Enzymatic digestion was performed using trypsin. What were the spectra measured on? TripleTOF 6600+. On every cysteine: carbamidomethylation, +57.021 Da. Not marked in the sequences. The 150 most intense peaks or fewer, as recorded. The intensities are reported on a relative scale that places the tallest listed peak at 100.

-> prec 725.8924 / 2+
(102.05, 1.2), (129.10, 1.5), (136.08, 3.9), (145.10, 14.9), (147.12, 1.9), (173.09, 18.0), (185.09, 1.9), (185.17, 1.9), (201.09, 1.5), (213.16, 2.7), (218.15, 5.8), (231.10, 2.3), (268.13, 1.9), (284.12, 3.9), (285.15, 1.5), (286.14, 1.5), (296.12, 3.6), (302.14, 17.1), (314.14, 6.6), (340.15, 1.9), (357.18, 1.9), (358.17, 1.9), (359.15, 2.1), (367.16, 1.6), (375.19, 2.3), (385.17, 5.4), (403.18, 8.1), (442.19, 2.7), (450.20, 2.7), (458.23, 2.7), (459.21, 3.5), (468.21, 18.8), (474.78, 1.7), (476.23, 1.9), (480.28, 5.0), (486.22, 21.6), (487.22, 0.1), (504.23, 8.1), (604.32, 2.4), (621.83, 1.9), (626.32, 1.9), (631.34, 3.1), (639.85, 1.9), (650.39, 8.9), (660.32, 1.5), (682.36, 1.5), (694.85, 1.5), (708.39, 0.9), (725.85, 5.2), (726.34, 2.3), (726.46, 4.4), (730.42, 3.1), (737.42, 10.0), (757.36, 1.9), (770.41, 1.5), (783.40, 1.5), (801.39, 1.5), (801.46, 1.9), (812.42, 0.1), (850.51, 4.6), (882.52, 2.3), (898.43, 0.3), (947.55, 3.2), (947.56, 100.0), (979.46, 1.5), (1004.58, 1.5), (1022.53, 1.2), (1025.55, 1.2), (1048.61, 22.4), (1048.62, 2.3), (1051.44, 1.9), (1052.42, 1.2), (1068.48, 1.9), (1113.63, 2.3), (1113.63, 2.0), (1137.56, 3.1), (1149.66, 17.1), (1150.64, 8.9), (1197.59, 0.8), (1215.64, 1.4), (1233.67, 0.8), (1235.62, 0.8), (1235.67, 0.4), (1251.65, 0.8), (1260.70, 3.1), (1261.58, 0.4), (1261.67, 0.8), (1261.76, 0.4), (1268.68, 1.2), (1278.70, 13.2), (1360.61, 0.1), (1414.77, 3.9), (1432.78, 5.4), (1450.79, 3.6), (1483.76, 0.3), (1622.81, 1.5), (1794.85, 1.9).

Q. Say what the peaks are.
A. immonium E = 102.05 | immonium Y = 136.08 | a2 = 145.10 | y1 = 147.12 | b2 = 173.09 | internal-AE = 201.09 | y2 = 218.15 | internal-ET = 231.10 | b3-H2O = 284.12 | b3 = 302.14 | b4-H2O = 385.17 | b4 = 403.18 | y4 = 480.28 | b5-H2O = 486.22 | b5-H2O M+1 = 487.22 | b5 = 504.23 | y12-NH3++ = 631.34 | y12++ = 639.85 | y6 = 650.39 | y7 = 737.42 | b8-H2O = 783.40 | b8 = 801.39 | y8 = 850.51 | y9 = 947.56 | y10 = 1048.61 | y11 = 1149.66 | b12-H2O = 1215.64 | y12-H2O = 1260.70 | y12-NH3 = 1261.67 | y12 = 1278.70 | precursor = 1450.79

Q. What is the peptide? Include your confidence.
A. {"TAETTPLSGLYVAK": "near certain, 99%"}

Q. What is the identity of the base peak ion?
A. Ion y9 is the peak at m/z 947.56: the last 9 residues (PLSGLYVAK), charge 1+.

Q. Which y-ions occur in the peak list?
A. y1, y2, y4, y6, y7, y8, y9, y10, y11 and y12.